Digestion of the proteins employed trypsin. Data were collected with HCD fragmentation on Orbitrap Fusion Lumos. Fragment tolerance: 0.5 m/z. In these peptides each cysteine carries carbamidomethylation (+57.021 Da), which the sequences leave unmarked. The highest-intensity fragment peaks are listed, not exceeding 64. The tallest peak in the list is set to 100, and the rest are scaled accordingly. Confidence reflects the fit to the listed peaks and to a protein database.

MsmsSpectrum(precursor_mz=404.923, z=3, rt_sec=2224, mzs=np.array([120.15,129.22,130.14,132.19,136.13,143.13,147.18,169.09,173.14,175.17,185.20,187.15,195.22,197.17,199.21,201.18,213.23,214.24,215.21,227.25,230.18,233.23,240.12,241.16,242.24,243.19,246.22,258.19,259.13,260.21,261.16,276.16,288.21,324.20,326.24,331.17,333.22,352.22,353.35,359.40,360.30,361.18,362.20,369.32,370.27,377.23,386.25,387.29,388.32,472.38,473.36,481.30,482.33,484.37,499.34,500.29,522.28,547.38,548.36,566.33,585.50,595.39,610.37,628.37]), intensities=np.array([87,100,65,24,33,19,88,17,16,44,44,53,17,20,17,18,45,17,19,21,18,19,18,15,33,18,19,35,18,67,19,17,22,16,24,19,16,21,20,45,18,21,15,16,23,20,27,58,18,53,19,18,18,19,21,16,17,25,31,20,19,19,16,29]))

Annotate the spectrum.
147.18: y1 +K
260.21: y2 +L
359.40: y3 +V
472.38: y4 +L
585.50: y5 +I
242.24: b2 +KL
370.27: b3 +Q
499.34: b4 +E
628.37: b5 +E
129.22: y1-H2O
481.30: b4-H2O
482.33: b4-NH3
610.37: b5-H2O
473.36: y4 isotope

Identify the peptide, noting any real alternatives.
{"KLQEEILVLK": "99%"}

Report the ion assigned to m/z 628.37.
The ion b5 accounts for m/z 628.37: the first 5 residues (KLQEE), charge 1+.

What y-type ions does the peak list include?
y1, y2, y3, y4 and y5.

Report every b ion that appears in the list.
b2, b3, b4 and b5.